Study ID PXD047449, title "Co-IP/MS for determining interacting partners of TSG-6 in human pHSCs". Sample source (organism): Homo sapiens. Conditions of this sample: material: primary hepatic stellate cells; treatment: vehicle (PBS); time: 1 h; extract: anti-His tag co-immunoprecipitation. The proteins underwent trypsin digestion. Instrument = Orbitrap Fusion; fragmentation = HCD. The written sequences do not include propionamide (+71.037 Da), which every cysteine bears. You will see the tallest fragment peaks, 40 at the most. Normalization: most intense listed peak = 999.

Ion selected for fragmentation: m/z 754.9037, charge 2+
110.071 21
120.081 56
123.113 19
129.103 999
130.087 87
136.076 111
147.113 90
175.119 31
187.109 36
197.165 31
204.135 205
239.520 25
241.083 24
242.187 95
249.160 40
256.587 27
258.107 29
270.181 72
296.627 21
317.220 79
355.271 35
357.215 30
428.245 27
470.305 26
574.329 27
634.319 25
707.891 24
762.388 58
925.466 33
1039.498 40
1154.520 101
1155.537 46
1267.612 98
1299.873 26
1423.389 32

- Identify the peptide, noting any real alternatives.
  {"IKLDNYSTQELGK": "high"}

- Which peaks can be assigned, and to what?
  147.113 = y1, 204.135 = y2, 317.220 = y3, 574.329 = y5, 762.388 = y7, 925.466 = y8, 1039.498 = y9, 1154.520 = y10, 1267.612 = y11, 634.319 = y11^2, 242.187 = b2, 355.271 = b3, 470.305 = b4, 129.103 = y1-H2O, 130.087 = y1-NH3, 187.109 = y2-NH3, 428.245 = y4-H2O, 258.107 = int(QE), 357.215 = int(KLD), 136.076 = Y immonium

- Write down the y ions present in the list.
  y1, y2, y3, y5, y7, y8, y9, y10 and y11.